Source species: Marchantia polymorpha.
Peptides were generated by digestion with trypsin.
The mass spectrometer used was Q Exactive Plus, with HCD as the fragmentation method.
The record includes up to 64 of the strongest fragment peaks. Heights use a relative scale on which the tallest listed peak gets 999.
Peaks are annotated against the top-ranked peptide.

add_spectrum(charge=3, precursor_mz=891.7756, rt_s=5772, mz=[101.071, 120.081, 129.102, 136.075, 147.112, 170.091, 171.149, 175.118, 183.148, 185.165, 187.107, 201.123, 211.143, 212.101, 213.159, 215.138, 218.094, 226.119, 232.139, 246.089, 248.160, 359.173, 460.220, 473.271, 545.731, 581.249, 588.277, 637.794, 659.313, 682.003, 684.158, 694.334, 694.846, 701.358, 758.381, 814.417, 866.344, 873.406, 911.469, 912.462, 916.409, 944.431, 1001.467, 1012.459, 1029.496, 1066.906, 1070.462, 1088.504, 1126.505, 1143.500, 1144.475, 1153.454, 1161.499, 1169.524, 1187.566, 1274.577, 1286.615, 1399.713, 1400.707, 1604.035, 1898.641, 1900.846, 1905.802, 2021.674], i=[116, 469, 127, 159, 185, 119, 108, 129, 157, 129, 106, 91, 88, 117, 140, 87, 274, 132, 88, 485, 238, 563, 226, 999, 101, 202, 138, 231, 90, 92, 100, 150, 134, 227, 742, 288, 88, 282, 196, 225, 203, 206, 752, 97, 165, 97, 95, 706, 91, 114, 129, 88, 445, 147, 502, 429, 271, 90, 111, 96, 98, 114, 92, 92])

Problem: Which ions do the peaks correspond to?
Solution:
101.071,immonium Q
129.102,y1-H2O
147.112,y1
185.165,int. LV-CO
187.107,int. VS
213.159,int. LV
215.138,int. IT
218.094,a2
226.119,int. PQ
246.089,b2
248.160,y2
359.173,b3
460.220,b4
473.271,y4
588.277,b6
659.313,b7
701.358,y6
758.381,y7
873.406,y8
944.431,y9
1001.467,y10
1088.504,y11
1143.500,b12-H2O
1144.475,b12-NH3
1161.499,b12
1187.566,y12
1274.577,b13
1286.615,y13
1399.713,y14
1400.707,y14 13C

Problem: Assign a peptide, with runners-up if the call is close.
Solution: NMITGAAQMDGAILVVSGADGPMPQTK (99%)

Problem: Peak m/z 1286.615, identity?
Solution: m/z 1286.615 = y13; the last 13 residues (VVSGADGPMPQTK), charge 1+.

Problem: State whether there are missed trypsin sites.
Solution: No, none.